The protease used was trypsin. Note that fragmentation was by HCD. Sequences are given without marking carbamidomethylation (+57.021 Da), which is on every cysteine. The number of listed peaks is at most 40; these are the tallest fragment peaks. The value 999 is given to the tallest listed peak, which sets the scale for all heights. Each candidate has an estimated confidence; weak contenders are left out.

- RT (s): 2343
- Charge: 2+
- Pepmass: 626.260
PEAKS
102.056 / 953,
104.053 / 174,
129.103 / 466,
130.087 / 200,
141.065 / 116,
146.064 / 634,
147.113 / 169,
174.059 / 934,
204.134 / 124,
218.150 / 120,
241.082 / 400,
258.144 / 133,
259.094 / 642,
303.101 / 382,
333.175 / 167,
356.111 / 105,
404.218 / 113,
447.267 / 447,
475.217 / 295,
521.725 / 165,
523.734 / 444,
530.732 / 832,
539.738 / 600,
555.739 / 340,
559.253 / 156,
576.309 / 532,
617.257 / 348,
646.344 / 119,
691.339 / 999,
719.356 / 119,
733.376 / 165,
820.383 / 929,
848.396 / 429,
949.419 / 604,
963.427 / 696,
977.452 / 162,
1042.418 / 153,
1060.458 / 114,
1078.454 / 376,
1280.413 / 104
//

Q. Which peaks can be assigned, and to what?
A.
691.339 y6+
102.056 immonium E
174.059 b1+
820.383 y7+
530.732 y9-H2O++
259.094 int EE
146.064 a1+
949.419 y8+
539.738 y9++
576.309 y5+
129.103 y1-H2O+
447.267 y4+
241.082 int EE-H2O
303.101 b2+
1078.454 y9+
617.257 precursor-H2O++
475.217 y8++
130.087 y1-NH3+
104.053 immonium M
147.113 y1+
204.134 y2+
1060.458 y9-H2O+

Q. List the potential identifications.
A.
1. (+42.01)-MEEEDESRGK (90%)

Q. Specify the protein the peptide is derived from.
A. Splicing factor, arginine/serine-rich 19 (SCAF1, Q9H7N4), residues 1 to 10.

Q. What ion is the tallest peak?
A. m/z 691.339 = y6+; the last 6 residues (DESRGK), charge 1+.